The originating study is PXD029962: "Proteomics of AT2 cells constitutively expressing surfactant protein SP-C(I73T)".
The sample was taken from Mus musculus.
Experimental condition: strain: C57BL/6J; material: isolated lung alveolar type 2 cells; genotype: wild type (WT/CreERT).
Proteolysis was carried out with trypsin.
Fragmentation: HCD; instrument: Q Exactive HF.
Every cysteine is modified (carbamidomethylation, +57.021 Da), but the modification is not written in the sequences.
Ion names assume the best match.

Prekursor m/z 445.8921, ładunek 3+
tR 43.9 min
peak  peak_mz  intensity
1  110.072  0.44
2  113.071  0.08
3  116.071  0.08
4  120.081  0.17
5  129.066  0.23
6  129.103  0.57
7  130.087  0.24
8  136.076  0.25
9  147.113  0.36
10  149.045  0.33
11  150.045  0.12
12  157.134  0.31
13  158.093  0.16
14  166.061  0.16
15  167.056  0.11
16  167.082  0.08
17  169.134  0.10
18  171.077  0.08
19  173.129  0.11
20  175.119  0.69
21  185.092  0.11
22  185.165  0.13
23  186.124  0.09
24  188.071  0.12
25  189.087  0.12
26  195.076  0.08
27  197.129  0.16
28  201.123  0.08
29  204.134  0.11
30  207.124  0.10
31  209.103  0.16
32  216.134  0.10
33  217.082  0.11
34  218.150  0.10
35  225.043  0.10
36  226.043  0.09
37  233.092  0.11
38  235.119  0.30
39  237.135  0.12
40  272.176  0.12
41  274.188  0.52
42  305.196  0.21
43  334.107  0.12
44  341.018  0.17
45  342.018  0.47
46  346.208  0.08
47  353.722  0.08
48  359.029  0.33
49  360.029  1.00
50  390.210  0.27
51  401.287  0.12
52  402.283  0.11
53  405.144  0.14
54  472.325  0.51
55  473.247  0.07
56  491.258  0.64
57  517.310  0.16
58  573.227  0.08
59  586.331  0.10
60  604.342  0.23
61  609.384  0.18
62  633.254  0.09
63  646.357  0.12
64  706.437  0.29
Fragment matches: y1+ +R 175.119 | y3+ +SQ 390.210 | y4+ +T 491.258 | y5+ +L 604.342 | b2+ +AG 129.066 | b4+ +EM[Oxidation] 405.144 | b6+ +VE 633.254 | y1-NH3+ 158.093 | y4-H2O+ 473.247 | y5-H2O+ 586.331
Match: AGEM[Oxidation]VEVLTSQR [99%]
Share of listed intensity explained: 20% | Backbone bonds with an ion: 7 of 11 | Source protein: SEC14-like 3 (S. cerevisiae) (Sec14l3, Q5SQ27) | Protein's organism: Mus musculus